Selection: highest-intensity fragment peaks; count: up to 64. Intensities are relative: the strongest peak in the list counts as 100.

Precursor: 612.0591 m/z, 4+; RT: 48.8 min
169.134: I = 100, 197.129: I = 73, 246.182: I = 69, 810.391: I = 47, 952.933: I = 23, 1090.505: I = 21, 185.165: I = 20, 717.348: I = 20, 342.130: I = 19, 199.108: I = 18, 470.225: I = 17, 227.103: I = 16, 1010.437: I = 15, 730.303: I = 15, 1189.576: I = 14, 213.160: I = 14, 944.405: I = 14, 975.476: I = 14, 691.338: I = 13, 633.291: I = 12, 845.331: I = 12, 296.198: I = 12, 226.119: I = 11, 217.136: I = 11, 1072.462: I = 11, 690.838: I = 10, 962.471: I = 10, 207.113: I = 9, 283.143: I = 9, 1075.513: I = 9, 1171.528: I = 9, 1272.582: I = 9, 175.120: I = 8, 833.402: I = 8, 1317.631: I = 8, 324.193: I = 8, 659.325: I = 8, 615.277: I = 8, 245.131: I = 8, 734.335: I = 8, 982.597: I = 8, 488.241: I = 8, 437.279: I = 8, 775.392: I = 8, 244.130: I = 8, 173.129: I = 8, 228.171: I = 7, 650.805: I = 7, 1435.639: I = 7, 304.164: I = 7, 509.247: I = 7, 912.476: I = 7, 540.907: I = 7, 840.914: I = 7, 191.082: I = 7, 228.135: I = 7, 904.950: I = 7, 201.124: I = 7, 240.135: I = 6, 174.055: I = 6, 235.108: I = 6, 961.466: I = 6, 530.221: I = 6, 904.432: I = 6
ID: VPVPEDKYTVQVDAEEREDVK, 99%
Modifications: none | Chemical formula: C106H169N27O39 | Monoisotopic mass: 2444.2071 Da | Precursor mass error: +0.1 ppm | Matched intensity: 59% | Backbone bonds with an ion: 12 of 20 | Protein: ATP synthase subunit d, mitochondrial (ATP5PD, A0ABI8AKQ6) | Location: 79-99 | Organism: Felis catus
Marked peaks: 169.134 [a2], 173.129 [int. TV-CO], 197.129 [b2], 199.108 [int. PE-CO], 201.124 [int. TV], 227.103 [int. PE], 228.135 [int. VQ], 228.171 [y2-H2O], 244.130 [int. DK], 246.182 [y2], 296.198 [b3], 342.130 [int. PED], 470.225 [int. PEDK], 488.241 [y8^2], 530.221 [int. ERED], 633.291 [int. PEDKY], 650.805 [y11-NH3^2], 659.325 [y11^2], 717.348 [y18^3], 734.335 [int. PEDKYT], 775.392 [y6], 840.914 [y14^2], 904.432 [y7], 904.950 [y15^2], 962.471 [y16^2], 975.476 [y8], 1075.513 [y18^2], 1090.505 [y9], 1189.576 [y10], 1317.631 [y11]

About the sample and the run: Sample source (organism): Felis catus. Resource study building a PeptideAtlas of the domestic cat proteome from immortalized feline cell lines, several tissues and serum using DDA proteomics. Tissues come from a single healthy cat, acquired as technical replicate runs; the aim is identification coverage, not comparison between groups. Tissue homogenized in 8 M urea, reduced (TCEP), alkylated (iodoacetamide), trypsin digested, C18 cleaned; nanoLC DDA on Q Exactive HF, mostly 4 h gradients, three replicate runs per tissue. Proteins were subjected to digestion with trypsin. Data were collected with HCD fragmentation on Q Exactive HF.